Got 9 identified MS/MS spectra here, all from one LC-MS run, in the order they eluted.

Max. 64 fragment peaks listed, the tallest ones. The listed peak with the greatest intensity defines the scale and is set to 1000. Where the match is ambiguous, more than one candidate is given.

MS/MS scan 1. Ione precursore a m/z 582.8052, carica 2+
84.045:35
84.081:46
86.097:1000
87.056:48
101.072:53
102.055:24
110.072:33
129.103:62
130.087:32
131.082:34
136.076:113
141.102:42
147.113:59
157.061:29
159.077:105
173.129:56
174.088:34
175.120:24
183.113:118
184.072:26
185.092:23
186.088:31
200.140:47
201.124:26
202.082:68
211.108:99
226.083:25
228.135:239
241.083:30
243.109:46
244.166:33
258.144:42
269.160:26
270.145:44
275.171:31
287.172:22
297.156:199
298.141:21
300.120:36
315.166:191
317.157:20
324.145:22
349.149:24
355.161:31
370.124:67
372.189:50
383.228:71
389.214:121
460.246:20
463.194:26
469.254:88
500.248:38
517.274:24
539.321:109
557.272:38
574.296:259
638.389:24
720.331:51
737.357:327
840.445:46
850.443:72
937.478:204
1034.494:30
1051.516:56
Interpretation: INSLYGQNQK
Estimated probability: 0.99
Elemental formula: C50H81N15O17 | Stretches of unproven order: none
Peak annotations: 84.045 immonium Q-NH3, 84.081 immonium K-NH3, 86.097 immonium L/I, 87.056 immonium N, 101.072 immonium Q, 129.103 y1-H2O, 130.087 y1-NH3, 136.076 immonium Y, 147.113 y1, 173.129 internal-SL-CO, 174.088 internal-NS-CO, 183.113 internal-SL-H2O, 184.072 internal-NS-H2O, 186.088 internal-GQ, 200.140 a2, 201.124 internal-SL, 202.082 internal-NS, 211.108 b2-NH3, 228.135 b2, 243.109 internal-QN, 258.144 y2-NH3, 275.171 y2, 287.172 a3, 297.156 b3-H2O, 298.141 b3-NH3, 315.166 b3, 349.149 internal-YGQ, 372.189 y3-NH3, 389.214 y3, 463.194 internal-YGQN, 500.248 y4-NH3, 517.274 y4, 557.272 y5-NH3, 574.296 y5, 720.331 y6-NH3, 737.357 y6, 850.443 y7, 937.478 y8, 1034.494 y9-NH3, 1051.516 y9

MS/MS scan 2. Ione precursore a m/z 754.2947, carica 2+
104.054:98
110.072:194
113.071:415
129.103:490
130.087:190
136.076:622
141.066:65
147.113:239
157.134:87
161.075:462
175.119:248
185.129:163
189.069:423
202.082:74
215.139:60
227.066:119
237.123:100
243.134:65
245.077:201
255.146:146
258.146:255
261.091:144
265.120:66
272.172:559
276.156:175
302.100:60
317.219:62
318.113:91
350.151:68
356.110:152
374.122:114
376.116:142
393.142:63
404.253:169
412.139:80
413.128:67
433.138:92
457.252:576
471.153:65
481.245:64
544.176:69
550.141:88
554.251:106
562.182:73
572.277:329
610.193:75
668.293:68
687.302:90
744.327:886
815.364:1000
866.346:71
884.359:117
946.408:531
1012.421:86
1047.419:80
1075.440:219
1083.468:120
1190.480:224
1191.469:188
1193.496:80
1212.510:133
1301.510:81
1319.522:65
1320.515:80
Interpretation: GMEDEMAGDDGQPR
Estimated probability: 0.99
Elemental formula: C57H90N18O26S2 | Stretches of unproven order: G1-M2, G11-Q12
Peak annotations: 104.054 immonium M, 161.075 a2, 175.119 y1, 189.069 b2, 227.066 internal-ED-H2O, 245.077 internal-ED, 255.146 y2-NH3, 261.091 internal-ME, 272.172 y2, 318.113 b3, 356.110 internal-EDE-H2O, 374.122 internal-EDE, 376.116 internal-MED, 433.138 b4, 457.252 y4, 544.176 b5-H2O, 562.182 b5, 572.277 y5, 687.302 y6, 744.327 y7, 815.364 y8, 946.408 y9, 1075.440 y10, 1190.480 y11, 1301.510 y12-H2O, 1319.522 y12, 1320.515 y12 isotope

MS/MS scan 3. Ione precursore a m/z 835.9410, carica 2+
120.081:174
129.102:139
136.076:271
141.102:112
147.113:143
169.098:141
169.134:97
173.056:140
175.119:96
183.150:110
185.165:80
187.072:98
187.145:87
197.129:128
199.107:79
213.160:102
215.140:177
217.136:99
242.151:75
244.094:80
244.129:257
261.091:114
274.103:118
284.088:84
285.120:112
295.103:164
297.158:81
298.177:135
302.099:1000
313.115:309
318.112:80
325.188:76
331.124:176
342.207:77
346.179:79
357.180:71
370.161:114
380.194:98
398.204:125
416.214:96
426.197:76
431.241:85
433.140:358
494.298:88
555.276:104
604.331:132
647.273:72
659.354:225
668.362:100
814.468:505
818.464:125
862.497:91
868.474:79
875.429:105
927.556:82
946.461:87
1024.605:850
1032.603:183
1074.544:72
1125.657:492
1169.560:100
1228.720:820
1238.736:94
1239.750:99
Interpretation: DGEMITPLPTLNEIK
Estimated probability: 0.98
Elemental formula: C73H123N17O25S | Stretches of unproven order: D1-G2, P9-I14
Peak annotations: 129.102 y1-H2O, 147.113 y1, 173.056 b2, 274.103 a3, 284.088 b3-H2O, 302.099 b3, 318.112 internal-GEM, 346.179 internal-MIT, 357.180 internal-LNE, 433.140 b4, 555.276 internal-PTLNE, 647.273 b6, 668.362 internal-PTLNEI, 814.468 y7, 927.556 y8, 1024.605 y9, 1125.657 y10, 1238.736 y11, 1239.750 y11 isotope
Probable second peptide in the scan: EGGSIPVTLTIQDLTK, charge 2, m/z 836.47; its peaks: 187.072 b2, 244.094 b3, 331.124 b4, 604.331 y5, 818.464 y7, 1228.720 y11

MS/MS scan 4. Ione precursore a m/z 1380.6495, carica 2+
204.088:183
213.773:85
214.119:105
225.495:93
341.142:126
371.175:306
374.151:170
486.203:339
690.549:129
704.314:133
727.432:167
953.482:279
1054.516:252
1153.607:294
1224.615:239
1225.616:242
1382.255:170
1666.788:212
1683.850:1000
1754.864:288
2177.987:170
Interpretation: VNC[+57.0215]PLC[+57.0215]DFAPFSQAVTGSGNQYSIK
Estimated probability: 0.90
Elemental formula: C120H182N32O39S2 | Stretches of unproven order: V1-N2, P4-F8, P10-Q13, G17-K25
Peak annotations: 214.119 b2, 371.175 internal-C[+57.0215]PL, 374.151 b3, 486.203 internal-PLC[+57.0215]D, 704.314 internal-PLC[+57.0215]DFA, 953.482 y9, 1054.516 y10, 1153.607 y11, 1224.615 y12, 1225.616 y12 isotope, 1666.788 y16-NH3, 1683.850 y16, 1754.864 y17

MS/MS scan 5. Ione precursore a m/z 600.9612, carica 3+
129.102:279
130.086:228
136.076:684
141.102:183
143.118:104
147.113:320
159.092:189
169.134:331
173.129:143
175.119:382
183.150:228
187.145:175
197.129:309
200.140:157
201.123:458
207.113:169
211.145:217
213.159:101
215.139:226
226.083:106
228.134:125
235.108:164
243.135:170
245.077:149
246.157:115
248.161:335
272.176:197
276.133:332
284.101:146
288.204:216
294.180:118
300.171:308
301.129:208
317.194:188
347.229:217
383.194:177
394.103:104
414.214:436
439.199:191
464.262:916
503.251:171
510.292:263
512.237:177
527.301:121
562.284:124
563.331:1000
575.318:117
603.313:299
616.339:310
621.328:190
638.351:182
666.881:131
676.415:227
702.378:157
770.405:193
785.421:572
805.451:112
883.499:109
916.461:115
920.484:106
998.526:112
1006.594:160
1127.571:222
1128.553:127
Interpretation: IWNLENDMFQYVTK
Estimated probability: 0.99
Elemental formula: C83H121N19O24S | Stretches of unproven order: I1-W2, E5-D7
Peak annotations: 129.102 y1-H2O, 130.086 y1-NH3, 136.076 immonium Y, 147.113 y1, 159.092 immonium W, 248.161 y2, 272.176 a2, 300.171 b2, 347.229 y3, 414.214 b3, 439.199 internal-FQY, 510.292 y4, 527.301 b4, 621.328 y5-NH3, 638.351 y5, 785.421 y6, 916.461 y7
Probable second peptide in the scan: LPIYEPGLDEIVFAAR, charge 3, m/z 601.66; its peaks: 175.119 y1, 211.145 b2, 246.157 y2, 317.194 y3, 464.262 y4, 563.331 y5, 616.339 b5, 676.415 y6, 770.405 b7, 883.499 b8, 920.484 y8, 998.526 b9

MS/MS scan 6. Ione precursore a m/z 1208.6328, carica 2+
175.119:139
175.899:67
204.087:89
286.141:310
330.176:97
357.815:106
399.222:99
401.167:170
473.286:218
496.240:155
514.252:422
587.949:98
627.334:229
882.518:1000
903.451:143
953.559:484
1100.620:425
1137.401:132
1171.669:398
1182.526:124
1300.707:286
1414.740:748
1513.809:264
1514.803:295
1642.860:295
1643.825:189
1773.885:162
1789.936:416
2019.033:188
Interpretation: IGDIDIFEVNEAFAPQALAVQR
Estimated probability: 0.99
Elemental formula: C109H170N28O34 | Stretches of unproven order: I1-D3, P15-L18, A19-Q21
Peak annotations: 175.119 y1, 286.141 b3, 399.222 b4, 401.167 internal-GDID, 473.286 y4, 496.240 b5-H2O, 514.252 b5, 627.334 b6, 882.518 y8, 903.451 b8, 953.559 y9, 1100.620 y10, 1171.669 y11, 1300.707 y12, 1414.740 y13, 1513.809 y14, 1514.803 y14 isotope, 1642.860 y15, 1789.936 y16

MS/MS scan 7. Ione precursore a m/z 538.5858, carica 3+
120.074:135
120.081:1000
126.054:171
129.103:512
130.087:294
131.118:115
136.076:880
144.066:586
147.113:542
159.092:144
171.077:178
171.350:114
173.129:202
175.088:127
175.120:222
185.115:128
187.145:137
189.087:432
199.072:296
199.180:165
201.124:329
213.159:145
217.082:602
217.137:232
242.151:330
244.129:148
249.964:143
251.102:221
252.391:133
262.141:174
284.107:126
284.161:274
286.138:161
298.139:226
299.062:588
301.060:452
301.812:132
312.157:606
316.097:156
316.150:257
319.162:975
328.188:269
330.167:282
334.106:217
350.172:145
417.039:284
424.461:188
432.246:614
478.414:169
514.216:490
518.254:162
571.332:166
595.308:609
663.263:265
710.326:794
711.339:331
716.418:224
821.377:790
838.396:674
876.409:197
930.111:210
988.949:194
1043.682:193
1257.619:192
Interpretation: DTISDMIQDYLGDK
Estimated probability: 0.99
Elemental formula: C68H108N16O27S | Stretches of unproven order: D1-T2, S4-M6, Q8-D9
Peak annotations: 129.103 y1-H2O, 130.087 y1-NH3, 136.076 immonium Y, 147.113 y1, 173.129 internal-IS-CO, 189.087 a2, 199.072 b2-H2O, 201.124 internal-IS, 217.082 b2, 242.151 internal-IQ, 244.129 y2-H2O, 262.141 y2, 286.138 internal-LGD, 298.139 internal-ISD-H2O, 312.157 b3-H2O, 316.097 internal-SDM-H2O, 316.150 internal-ISD, 319.162 y3, 330.167 b3, 334.106 internal-SDM, 432.246 y4, 514.216 b5-H2O, 595.308 y5, 663.263 b6, 821.377 y7-NH3, 838.396 y7

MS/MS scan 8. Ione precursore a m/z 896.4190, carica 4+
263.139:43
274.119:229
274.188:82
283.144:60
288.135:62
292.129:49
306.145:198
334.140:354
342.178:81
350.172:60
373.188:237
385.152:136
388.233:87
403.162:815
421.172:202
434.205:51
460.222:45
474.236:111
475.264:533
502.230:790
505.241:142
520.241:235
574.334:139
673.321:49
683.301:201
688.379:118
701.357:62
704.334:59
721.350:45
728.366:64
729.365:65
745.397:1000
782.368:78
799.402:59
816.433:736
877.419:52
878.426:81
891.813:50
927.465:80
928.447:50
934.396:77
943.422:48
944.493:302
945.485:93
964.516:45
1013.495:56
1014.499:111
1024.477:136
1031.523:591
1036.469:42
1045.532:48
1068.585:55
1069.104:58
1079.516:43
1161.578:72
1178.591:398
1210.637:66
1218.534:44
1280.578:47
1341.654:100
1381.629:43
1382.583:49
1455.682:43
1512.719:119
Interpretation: [+42.0106]-SGFSVYVGNAPFQTTEDDLGNYFSQAGNVSNVR
Estimated probability: 0.99
Elemental formula: C157H228N42O55 | Stretches of unproven order: S1-F3, G8-A10, P11-L19, V32-R33
Peak annotations: 263.139 internal-VY, 274.119 internal-GFS-H2O, 274.188 y2, 292.129 internal-GFS, 306.145 a3, 334.140 b3, 342.178 internal-VGNA, 350.172 internal-SVY, 373.188 internal-PFQ, 388.233 y3, 403.162 b4-H2O, 421.172 b4, 434.205 internal-YVGN, 474.236 internal-PFQT, 475.264 y4, 502.230 b5-H2O, 520.241 b5, 574.334 y5, 683.301 b6, 688.379 y6, 745.397 y7, 782.368 b7, 799.402 y8-NH3, 816.433 y8, 927.465 y9-NH3, 944.493 y9, 1014.499 y10-NH3, 1024.477 b10, 1031.523 y10, 1161.578 y11-NH3, 1178.591 y11, 1341.654 y12, 1455.682 y13, 1512.719 y14

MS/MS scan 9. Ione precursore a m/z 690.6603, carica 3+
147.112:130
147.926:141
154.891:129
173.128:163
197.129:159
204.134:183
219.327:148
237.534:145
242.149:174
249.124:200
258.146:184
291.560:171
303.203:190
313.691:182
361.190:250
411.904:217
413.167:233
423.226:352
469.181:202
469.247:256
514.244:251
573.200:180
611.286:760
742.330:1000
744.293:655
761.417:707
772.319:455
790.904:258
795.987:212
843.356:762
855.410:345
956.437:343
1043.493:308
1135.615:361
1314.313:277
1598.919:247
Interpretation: VPADEMEALATSLMGMFEK
Estimated probability: 0.99
Elemental formula: C89H144N20O30S3 | Stretches of unproven order: V1-P2, A3-E7, T11-S12, G15-M16, F17-E18
Peak annotations: 147.112 y1, 197.129 b2, 258.146 y2-H2O, 413.167 internal-PADE, 423.226 y3, 611.286 y5, 742.330 y6, 772.319 b7, 843.356 b8, 855.410 y7, 956.437 b9, 1043.493 y9

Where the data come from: The proteins underwent trypsin digestion. Fragmentation method: HCD.